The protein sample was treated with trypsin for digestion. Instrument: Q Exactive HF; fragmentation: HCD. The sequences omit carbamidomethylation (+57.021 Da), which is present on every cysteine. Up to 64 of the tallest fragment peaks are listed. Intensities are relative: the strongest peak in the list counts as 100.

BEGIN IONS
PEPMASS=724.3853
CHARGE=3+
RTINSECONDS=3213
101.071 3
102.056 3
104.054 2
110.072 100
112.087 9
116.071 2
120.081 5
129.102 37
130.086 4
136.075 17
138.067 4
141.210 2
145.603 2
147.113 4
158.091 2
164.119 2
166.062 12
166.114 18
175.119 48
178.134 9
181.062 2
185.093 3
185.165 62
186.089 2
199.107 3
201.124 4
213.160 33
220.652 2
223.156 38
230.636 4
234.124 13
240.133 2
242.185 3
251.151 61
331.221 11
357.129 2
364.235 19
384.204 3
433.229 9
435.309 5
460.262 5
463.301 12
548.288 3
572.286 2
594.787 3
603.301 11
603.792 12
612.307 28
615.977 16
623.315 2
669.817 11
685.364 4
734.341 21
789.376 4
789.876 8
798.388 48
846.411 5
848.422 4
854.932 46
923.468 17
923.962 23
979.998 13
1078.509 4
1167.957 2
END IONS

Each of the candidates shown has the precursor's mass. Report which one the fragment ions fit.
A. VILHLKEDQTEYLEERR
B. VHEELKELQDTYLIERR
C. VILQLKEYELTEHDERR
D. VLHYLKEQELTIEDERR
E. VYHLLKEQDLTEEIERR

Candidate A. How many b and y ions match? 15 for A, 6 for B, 8 for C, 7 for D and 5 for E.

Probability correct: 0.99
Peak labels:
imm Q: 101.071
imm E: 102.056
imm H: 110.072
imm R-NH3: 112.087
imm Y: 136.075
y1-NH3: 158.091
y2++: 166.114
y1: 175.119
a2: 185.165
b2: 213.160
int LH-CO: 223.156
y3++: 230.636
int LK: 242.185
int LH: 251.151
y2: 331.221
int ILH: 364.235
y6++: 433.229
a4: 435.309
y3: 460.262
b4: 463.301
y4-NH3: 572.286
y9-H2O++: 603.301
y9-NH3++: 603.792
y9++: 612.307
y14+++: 615.977
y10++: 669.817
y5-NH3: 685.364
y11++: 734.341
y12-H2O++: 789.376
y12-NH3++: 789.876
y12++: 798.388
y13-NH3++: 846.411
y6-NH3: 848.422
y13++: 854.932
y14++: 923.468
y14++ iso1: 923.962
y15++: 979.998
y8-NH3: 1078.509